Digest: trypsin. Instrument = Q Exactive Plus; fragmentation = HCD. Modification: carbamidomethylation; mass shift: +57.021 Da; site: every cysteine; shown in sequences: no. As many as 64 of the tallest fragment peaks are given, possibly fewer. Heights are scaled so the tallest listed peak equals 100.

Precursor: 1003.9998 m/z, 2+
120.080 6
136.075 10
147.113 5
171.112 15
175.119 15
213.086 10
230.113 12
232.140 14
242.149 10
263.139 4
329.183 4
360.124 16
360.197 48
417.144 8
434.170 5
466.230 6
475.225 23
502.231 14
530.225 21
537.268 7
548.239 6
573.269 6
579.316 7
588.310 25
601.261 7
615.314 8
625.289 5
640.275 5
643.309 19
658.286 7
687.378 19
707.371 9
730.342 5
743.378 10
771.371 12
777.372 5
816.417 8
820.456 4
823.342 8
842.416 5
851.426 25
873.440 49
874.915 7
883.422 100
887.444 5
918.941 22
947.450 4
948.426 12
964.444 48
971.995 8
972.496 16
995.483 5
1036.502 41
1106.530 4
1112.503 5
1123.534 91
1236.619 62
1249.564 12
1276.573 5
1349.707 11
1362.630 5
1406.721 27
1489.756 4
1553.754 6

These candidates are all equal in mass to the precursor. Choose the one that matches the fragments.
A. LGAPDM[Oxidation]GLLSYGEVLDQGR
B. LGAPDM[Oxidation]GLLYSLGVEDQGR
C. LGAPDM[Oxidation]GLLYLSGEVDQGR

Which one? A, LGAPDM[Oxidation]GLLSYGEVLDQGR.

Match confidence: 99%
Labelled peaks: y16++ (883.42); y10+ (1123.53); y11+ (1236.62); y8+ (873.44); y3+ (360.20); y9+ (1036.50); y13+ (1406.72); y5+ (588.31); y16-CH4SO++ (851.43); y4+ (475.23); y17++ (918.94); PDM[Oxidation]GL internal (530.23); PDM[Oxidation]GLL internal (643.31); y6+ (687.38); PDM[Oxidation] internal (360.12); precursor-CH4SO++ 13C (972.50); b2+ (171.11); y1+ (175.12); y2+ (232.14); b8+ (771.37); y12+ (1349.71); Y immonium (136.08); b3+ (242.15); PD internal (213.09); a8+ (743.38); b8-CH4SO+ (707.37); precursor-CH4SO++ (972.00); PDM[Oxidation]G internal (417.14); y7+ (816.42); y16-NH3++ (874.92); b6+ (601.26); b7+ (658.29); b6-CH4SO+ (537.27); a6+ (573.27); y14+ (1553.75); precursor-NH3++ (995.48); b7-H2O+ (640.28); b9-CH4SO+ (820.46); y18++ (947.45); y14-CH4SO+ (1489.76)